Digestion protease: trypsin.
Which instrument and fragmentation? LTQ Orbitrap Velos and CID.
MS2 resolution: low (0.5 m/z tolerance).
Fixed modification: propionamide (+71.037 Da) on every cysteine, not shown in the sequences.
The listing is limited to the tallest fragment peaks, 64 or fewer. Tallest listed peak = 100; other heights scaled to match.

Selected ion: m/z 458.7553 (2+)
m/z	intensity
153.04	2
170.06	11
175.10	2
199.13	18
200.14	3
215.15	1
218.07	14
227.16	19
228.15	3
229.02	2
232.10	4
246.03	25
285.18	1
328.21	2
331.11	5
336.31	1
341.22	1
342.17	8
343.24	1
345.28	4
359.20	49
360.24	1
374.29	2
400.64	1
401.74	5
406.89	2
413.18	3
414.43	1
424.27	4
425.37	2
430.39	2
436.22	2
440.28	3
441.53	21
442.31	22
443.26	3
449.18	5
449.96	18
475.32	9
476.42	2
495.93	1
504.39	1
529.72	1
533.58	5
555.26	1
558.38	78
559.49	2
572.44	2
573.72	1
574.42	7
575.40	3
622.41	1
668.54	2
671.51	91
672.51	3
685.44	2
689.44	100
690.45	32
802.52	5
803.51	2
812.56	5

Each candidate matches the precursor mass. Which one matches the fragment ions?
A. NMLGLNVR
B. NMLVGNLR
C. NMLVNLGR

Choice C, NMLVNLGR.

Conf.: 98%
Matched peaks:
y6: 671.51
y5: 558.38
b3: 359.20
b2: 246.03
y4-NH3: 442.31
p-H2O 2+: 449.96
a2: 218.07
b3-NH3: 342.17
y7 2+: 401.74
y7: 802.52
y3: 345.28
y2: 232.10
b4-H2O: 440.28
y6 isotope: 672.51
y4-NH3 isotope: 443.26
b6: 685.44
a4: 430.39
y1: 175.10
y5 isotope: 559.49
y7 isotope: 803.51
b3 isotope: 360.24